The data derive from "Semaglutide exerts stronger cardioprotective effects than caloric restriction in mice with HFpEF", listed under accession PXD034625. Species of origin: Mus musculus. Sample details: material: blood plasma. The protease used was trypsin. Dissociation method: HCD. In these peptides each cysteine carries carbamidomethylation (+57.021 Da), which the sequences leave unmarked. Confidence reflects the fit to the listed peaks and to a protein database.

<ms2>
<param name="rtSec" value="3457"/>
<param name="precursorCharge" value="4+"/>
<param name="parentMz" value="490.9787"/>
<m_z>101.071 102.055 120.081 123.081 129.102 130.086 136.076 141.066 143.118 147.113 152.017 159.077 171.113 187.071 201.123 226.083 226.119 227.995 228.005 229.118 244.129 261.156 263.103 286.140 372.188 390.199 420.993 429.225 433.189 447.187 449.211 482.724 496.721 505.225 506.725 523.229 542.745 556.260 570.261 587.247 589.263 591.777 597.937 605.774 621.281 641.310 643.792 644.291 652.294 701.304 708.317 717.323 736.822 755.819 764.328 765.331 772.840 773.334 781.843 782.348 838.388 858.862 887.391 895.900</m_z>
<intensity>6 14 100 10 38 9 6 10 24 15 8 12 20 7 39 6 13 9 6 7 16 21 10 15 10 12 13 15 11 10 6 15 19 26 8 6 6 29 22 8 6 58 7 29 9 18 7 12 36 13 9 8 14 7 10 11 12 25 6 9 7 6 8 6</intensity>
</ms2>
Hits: no peptide assigned